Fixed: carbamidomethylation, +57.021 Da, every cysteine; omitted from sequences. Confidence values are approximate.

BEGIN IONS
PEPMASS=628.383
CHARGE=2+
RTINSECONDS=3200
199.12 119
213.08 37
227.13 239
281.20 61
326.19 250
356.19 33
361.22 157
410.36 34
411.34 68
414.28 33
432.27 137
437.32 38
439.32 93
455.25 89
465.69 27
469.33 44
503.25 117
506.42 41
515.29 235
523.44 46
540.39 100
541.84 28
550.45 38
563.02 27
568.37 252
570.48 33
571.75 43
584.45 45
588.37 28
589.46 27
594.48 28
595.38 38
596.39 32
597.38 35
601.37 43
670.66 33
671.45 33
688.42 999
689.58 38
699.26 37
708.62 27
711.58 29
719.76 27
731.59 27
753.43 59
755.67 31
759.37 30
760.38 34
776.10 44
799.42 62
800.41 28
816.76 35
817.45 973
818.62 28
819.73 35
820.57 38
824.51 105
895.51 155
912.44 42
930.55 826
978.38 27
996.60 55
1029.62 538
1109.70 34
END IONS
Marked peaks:
- y3, 361.22
- y4, 432.27
- y5, 503.25
- y7, 688.42
- y8, 817.45
- y9, 930.55
- y10, 1029.62
- y10^2, 515.29
- b2, 227.13
- b3, 326.19
- b4, 439.32
- b5, 568.37
- b7, 753.43
- b8, 824.51
- b9, 895.51
- b10, 996.60
- b11, 1109.70
- y4-18, 414.28
- y7-17, 671.45
- y8-18, 799.42
- y9-18, 912.44
- b5-18, 550.45
- a2, 199.12
- a4, 411.34
- a5, 540.39
- a6, 597.38
- y7 isotope, 689.58
- y8 isotope, 818.62
Peptide call: LLVLEGQAATLK
Confidence: 0.99
Theoretical neutral mass: 1254.7547 Da | Share of listed intensity explained: 82% | Bonds covered: 9 of 11 | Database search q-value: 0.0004 | Measured neutral mass: 1254.751 Da | Residues the ladder does not order: G6-Q7

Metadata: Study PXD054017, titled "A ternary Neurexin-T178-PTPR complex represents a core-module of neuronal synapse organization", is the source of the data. Species in the dataset: Mus musculus and Rattus norvegicus. Recorded for this sample: material: brain membrane fraction; treatment: affinity purification with anti-PTPRS; method: Orbitrap Elite, CID top10. Digestion protease: trypsin. Fragmentation technique: CID. Expect fragment mass errors of up to 0.5 m/z.